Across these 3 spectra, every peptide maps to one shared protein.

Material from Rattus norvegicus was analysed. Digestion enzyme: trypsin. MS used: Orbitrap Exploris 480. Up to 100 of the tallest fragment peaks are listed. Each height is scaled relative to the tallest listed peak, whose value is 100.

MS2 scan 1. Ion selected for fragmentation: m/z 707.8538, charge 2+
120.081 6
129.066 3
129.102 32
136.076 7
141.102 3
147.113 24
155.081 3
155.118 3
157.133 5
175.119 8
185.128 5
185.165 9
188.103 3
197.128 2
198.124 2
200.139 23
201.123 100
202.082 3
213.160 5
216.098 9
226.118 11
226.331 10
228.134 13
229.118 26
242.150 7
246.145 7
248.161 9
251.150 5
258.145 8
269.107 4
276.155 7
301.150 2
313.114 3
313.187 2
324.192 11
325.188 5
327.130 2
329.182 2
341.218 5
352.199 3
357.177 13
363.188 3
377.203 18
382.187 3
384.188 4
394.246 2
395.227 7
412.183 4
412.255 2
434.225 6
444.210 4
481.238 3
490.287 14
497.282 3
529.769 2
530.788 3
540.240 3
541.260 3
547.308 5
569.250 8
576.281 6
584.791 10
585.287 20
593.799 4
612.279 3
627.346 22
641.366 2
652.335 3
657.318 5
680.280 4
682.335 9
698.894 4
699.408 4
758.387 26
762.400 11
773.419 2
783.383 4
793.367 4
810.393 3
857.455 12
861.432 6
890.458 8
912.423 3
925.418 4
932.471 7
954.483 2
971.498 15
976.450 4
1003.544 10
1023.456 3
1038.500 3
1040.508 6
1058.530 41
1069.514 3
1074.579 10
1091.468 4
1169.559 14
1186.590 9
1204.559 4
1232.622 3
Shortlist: {"DLQSNVMHLTEK": "99%"}
Peak labels: {"y1-H2O+": 129.102, "y1+": 147.113, "internal QS-CO": 188.103, "a2+": 201.123, "internal SN": 202.082, "internal QS": 216.098, "b2+": 229.118, "internal LQ": 242.150, "internal HL": 251.150, "y2-H2O+": 258.145, "internal MH": 269.107, "y2+": 276.155, "internal SNV": 301.150, "a3+": 329.182, "internal HLT": 352.199, "b3+": 357.177, "y3+": 377.203, "b4+": 444.210, "internal HLTE": 481.238, "y4+": 490.287, "y9++": 529.769, "b5-H2O+": 540.240, "y10-H2O++": 584.791, "y10-NH3++": 585.287, "y10++": 593.799, "y5+": 627.346, "b6+": 657.318, "y6+": 758.387, "y7+": 857.455, "b8+": 925.418, "y8+": 971.498, "b9+": 1038.500, "y9+": 1058.530, "y10-NH3+": 1169.559, "y10+": 1186.590}
Further peaks fit a co-eluting peptide: QVLALQSQLADTK, 2+, precursor 707.90. Ions: b2+ 228.134, y2+ 248.161, b3+ 341.218, y3+ 363.188, b4+ 412.255, y4+ 434.225, y5+ 547.308, y7+ 762.400, y8+ 890.458, y9+ 1003.544, y10+ 1074.579

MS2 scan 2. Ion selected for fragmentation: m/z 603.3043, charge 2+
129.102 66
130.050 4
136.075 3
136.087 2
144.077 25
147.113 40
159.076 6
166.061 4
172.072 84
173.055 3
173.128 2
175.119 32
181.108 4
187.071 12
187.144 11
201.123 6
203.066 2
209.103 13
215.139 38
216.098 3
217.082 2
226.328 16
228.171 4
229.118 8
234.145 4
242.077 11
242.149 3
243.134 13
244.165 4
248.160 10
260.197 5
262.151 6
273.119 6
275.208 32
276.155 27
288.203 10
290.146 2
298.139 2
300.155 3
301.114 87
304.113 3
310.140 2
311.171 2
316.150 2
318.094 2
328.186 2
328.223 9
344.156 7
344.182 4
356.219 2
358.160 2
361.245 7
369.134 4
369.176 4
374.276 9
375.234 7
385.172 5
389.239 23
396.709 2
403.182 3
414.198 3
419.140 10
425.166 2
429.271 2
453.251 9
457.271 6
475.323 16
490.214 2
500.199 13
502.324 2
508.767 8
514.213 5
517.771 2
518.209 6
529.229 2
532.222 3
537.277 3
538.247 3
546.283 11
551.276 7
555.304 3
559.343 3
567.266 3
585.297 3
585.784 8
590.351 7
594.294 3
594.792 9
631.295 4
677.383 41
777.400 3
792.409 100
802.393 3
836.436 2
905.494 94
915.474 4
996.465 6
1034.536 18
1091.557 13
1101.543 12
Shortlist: {"NGEIDSDTVKK": "99%"}
Peak labels: {"y1-H2O+": 129.102, "a2+": 144.077, "y1+": 147.113, "internal GE-CO": 159.076, "b2+": 172.072, "internal TV-CO": 173.128, "internal GE": 187.071, "internal TV": 201.123, "internal DS": 203.066, "internal EI-CO": 215.139, "internal DT": 217.082, "internal VK": 228.171, "internal ID": 229.118, "internal EI": 243.134, "a3+": 273.119, "y2+": 275.208, "internal IDS-H2O": 298.139, "internal GEI": 300.155, "b3+": 301.114, "internal SDT": 304.113, "internal IDS": 316.150, "internal DSD": 318.094, "internal EID": 358.160, "y3+": 374.276, "y7++": 396.709, "internal SDTV": 403.182, "b4+": 414.198, "internal DSDT": 419.140, "y8++": 453.251, "y4+": 475.323, "y9-H2O++": 508.767, "y9++": 517.771, "b5+": 529.229, "y10-H2O++": 537.277, "y10++": 546.283, "y5+": 590.351, "precursor-H2O++": 594.294, "precursor-NH3++": 594.792, "y6+": 677.383, "y7+": 792.409, "y8+": 905.494, "y9+": 1034.536, "y10+": 1091.557}

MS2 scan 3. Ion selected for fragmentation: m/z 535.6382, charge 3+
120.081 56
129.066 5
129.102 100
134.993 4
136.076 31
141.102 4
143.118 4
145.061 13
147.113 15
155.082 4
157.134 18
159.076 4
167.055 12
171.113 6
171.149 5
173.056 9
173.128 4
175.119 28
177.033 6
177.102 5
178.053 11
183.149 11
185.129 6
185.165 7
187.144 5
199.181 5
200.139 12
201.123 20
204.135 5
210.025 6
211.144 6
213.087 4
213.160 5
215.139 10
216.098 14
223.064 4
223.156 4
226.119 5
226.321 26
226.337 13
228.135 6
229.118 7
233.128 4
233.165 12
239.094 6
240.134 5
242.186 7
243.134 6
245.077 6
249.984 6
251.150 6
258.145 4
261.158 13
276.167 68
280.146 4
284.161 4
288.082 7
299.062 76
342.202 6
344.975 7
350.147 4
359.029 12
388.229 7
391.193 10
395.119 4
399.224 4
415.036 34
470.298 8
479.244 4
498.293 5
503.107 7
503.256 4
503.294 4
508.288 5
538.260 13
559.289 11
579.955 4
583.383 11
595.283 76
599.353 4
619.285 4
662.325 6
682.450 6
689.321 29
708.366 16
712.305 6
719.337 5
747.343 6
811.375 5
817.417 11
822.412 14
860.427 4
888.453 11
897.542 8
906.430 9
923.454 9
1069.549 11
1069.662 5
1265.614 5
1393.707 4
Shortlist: {"IKELVVTNLGFDTR": "98%"}
Peak labels: {"immonium F": 120.081, "y1+": 175.119, "b2+": 242.186, "y2+": 276.167, "internal ELV": 342.202, "y3+": 391.193, "internal KELV": 470.298, "y9-NH3++": 503.256, "y4+": 538.260, "b5+": 583.383, "y5+": 595.283, "b11-NH3++": 599.353, "b6+": 682.450, "y6+": 708.366, "y7+": 822.412, "b8+": 897.542, "y8-NH3+": 906.430, "y8+": 923.454}

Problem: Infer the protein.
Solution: ATP-dependent 6-phosphofructokinase, platelet type (Pfkp, P47860).

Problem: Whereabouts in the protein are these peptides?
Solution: NGEIDSDTVKK (151-161), IKELVVTNLGFDTR (288-301), DLQSNVMHLTEK (614-625).

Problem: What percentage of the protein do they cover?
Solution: covered=37; length=788 residues; coverage=5%